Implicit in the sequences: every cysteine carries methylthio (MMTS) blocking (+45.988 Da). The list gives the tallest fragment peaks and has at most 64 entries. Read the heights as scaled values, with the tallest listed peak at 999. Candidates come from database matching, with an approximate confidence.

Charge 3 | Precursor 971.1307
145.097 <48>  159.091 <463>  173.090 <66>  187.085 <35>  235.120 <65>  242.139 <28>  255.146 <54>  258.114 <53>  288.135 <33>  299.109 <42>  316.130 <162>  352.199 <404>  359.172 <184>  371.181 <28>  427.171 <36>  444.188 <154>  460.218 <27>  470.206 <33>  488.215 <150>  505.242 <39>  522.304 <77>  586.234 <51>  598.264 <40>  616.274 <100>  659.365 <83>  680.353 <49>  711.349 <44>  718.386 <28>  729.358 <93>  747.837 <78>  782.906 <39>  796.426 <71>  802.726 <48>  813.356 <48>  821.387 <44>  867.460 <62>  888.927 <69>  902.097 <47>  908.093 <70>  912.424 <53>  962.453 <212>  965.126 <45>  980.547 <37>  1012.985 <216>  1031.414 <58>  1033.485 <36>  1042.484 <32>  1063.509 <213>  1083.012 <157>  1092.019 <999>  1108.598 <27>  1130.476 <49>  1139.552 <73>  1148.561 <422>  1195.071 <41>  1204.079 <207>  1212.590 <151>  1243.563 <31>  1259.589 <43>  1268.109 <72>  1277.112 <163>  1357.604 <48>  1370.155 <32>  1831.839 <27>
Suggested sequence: TAWEQLGTTFN(-nh3)DEAQQQLAHHGLPHV
How sure: more likely than not, 70%
Not ruled out: another sequence or form (less likely, 30%)
Observed mass: 2910.370 Da
Labelled peaks:
145.097 <48> [a2]  159.091 <463> [W immonium]  173.090 <66> [b2]  187.085 <35> [n/a]  235.120 <65> [PH internal]  242.139 <28> [n/a]  255.146 <54> [y2]  258.114 <53> [n/a]  288.135 <33> [WE-CO internal]  299.109 <42> [n/a]  316.130 <162> [WE internal]  352.199 <404> [y3]  359.172 <184> [b3]  371.181 <28> [n/a]  427.171 <36> [n/a]  444.188 <154> [WEQ internal]  460.218 <27> [a4]  470.206 <33> [b4-H2O]  488.215 <150> [b4]  505.242 <39> [n/a]  522.304 <77> [y5]  586.234 <51> [n/a]  598.264 <40> [b5-H2O]  616.274 <100> [b5]  659.365 <83> [y6]  680.353 <49> [n/a]  711.349 <44> [b6-H2O]  718.386 <28> [y13^2]  729.358 <93> [b6]  747.837 <78> [n/a]  782.906 <39> [y14^2]  796.426 <71> [y7]  802.726 <48> [n/a]  813.356 <48> [n/a]  821.387 <44> [n/a]  867.460 <62> [y8]  888.927 <69> [y16^2]  902.097 <47> [n/a]  908.093 <70> [n/a]  912.424 <53> [n/a]  962.453 <212> [y17^2]  965.126 <45> [prec-H2O^3]  980.547 <37> [y9]  1012.985 <216> [y18^2]  1031.414 <58> [n/a]  1033.485 <36> [n/a]  1042.484 <32> [n/a]  1063.509 <213> [y19^2]  1083.012 <157> [y20-H2O^2]  1092.019 <999> [y20^2]  1108.598 <27> [y10]  1130.476 <49> [n/a]  1139.552 <73> [y21-H2O^2]  1148.561 <422> [y21^2]  1195.071 <41> [n/a]  1204.079 <207> [y22-NH3^2]  1212.590 <151> [y22^2]  1243.563 <31> [n/a]  1259.589 <43> [n/a]  1268.109 <72> [y23-H2O^2]  1277.112 <163> [y23^2]  1357.604 <48> [n/a]  1370.155 <32> [y24^2]  1831.839 <27> [n/a]

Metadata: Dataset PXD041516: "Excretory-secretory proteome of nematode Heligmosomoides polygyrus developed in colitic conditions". The sample was obtained from Heligmosomoides polygyrus bakeri. Recorded for this sample: material: excretory-secretory products; time: L4 stage (6 days post infection). Proteins were digested with trypsin. Mass spectrometer used: LTQ Orbitrap Elite.